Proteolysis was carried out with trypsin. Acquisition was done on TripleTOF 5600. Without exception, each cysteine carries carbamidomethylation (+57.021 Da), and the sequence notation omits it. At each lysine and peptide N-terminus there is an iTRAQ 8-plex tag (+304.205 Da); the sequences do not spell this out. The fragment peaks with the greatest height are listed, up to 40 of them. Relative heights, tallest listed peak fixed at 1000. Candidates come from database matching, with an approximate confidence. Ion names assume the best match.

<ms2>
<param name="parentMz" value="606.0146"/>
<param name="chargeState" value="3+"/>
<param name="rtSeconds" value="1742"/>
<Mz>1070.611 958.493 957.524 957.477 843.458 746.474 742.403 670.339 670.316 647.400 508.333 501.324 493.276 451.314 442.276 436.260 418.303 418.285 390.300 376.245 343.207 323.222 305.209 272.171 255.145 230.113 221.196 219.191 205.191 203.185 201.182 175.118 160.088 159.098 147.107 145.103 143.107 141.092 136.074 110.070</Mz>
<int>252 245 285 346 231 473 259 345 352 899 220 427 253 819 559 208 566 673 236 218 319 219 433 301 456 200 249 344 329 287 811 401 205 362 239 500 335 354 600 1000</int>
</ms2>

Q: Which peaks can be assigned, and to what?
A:
175.118 y1
272.171 y2
343.207 y3
442.276 y4
742.403 y6
843.458 y7
957.477 y8
418.303 b1
647.400 b3
746.474 b4
255.145 y2-NH3
501.324 b2-H2O
390.300 a1
230.113 internal TQ
110.070 imm(H)
136.074 imm(Y)
305.209 whole tag

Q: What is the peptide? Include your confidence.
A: LTQVLNTHYVAPR
Certainty: very high
Other candidates: none

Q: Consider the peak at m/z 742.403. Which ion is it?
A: Identity of m/z 742.403: y6 - the last 6 residues (HYVAPR), charge 1+.

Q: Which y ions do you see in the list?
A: y1, y2, y3, y4, y6, y7 and y8.